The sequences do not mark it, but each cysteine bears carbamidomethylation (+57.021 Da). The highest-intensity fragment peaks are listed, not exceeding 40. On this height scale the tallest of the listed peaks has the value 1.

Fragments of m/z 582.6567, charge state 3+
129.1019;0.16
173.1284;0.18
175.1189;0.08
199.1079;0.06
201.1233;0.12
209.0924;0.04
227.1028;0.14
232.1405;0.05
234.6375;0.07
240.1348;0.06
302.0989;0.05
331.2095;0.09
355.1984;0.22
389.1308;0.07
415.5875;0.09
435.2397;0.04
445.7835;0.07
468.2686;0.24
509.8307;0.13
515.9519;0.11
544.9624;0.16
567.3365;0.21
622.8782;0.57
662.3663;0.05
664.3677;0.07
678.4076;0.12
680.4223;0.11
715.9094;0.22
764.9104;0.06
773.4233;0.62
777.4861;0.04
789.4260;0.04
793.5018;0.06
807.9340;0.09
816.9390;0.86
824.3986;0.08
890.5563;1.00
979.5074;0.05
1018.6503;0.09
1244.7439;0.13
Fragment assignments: 175.1189 (y1+) | 232.1405 (y2+) | 331.2095 (y3+) | 468.2686 (y4+) | 234.6375 (y4++) | 567.3365 (y5+) | 680.4223 (y6+) | 793.5018 (y7+) | 890.5563 (y8+) | 445.7835 (y8++) | 1018.6503 (y9+) | 509.8307 (y9++) | 1244.7439 (y11+) | 622.8782 (y11++) | 715.9094 (y13++) | 773.4233 (y14++) | 515.9519 (y14+++) | 816.9390 (y15++) | 544.9624 (y15+++) | 201.1233 (b2+) | 764.9104 (y14-NH3++) | 807.9340 (y15-H2O++) | 173.1284 (a2+) | 199.1079 (internal EP-CO) | 209.0924 (internal EP-H2O) | 227.1028 (internal EP) | 302.0989 (internal N(deam)GE) | 355.1984 (internal PEK) | 389.1308 (internal SN(deam)GE)
Likeliest peptide: LSN(deam)GEPEKPLIVHVGR, very high
Molecular formula: C77H128N22O24 | Calculated monoisotopic mass: 1744.9472 Da | Bonds covered: 13 of 15 | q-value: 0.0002 | Neutral mass: 1744.948 Da | Stretches of unproven order: G4-E5, P6-E7

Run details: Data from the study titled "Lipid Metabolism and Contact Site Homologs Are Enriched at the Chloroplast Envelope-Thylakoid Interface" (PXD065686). The sample was taken from Lathyrus oleraceus. Conditions of this sample: material: chloroplast membrane fraction; extract: sucrose gradient membrane fraction, in-gel tryptic digest. The sample was digested using trypsin. MS/MS acquired on Orbitrap Eclipse.